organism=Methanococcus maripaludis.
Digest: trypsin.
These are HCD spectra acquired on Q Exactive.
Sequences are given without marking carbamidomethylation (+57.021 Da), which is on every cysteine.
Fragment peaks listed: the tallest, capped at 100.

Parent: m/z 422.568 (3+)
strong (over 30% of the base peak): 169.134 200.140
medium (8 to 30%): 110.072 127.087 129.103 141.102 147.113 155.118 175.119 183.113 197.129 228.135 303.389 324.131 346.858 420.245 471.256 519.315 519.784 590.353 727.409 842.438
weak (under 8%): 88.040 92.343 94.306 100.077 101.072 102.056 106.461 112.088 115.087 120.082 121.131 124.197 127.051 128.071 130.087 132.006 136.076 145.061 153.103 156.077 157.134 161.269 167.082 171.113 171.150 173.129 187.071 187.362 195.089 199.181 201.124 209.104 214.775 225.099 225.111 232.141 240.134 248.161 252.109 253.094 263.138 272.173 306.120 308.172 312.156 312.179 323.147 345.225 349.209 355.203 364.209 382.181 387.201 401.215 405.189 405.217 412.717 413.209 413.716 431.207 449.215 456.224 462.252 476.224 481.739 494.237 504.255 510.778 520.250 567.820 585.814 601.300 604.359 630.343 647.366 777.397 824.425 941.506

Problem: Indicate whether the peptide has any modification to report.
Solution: Yes, specifically deamidation on N5.

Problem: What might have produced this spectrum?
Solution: NIPVN[Deamidated]HAVATTK [99%]

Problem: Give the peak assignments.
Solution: imm. H (110.072) | y1-H2O+ (129.103) | y1-NH3+ (130.087) | y1+ (147.113) | internal PV-CO (169.134) | internal AV (171.113) | internal PV (197.129) | a2+ (200.140) | internal HA (209.104) | internal N[Deamidated]H-CO (225.099) | b2+ (228.135) | y2+ (248.161) | internal N[Deamidated]H (253.094) | internal HAV (308.172) | internal PVN[Deamidated] (312.156) | internal N[Deamidated]HA (324.131) | y10+++ (346.858) | y3+ (349.209) | y7-H2O++ (355.203) | y7++ (364.209) | y8-H2O++ (412.717) | y8-NH3++ (413.209) | y4+ (420.245) | internal PVN[Deamidated]H (449.215) | y9-H2O++ (462.252) | y9++ (471.256) | y10-H2O++ (510.778) | y5+ (519.315) | y10++ (519.784) | internal PVN[Deamidated]HA (520.250) | y6+ (590.353) | y7+ (727.409) | y8-H2O+ (824.425) | y8+ (842.438) | y9+ (941.506)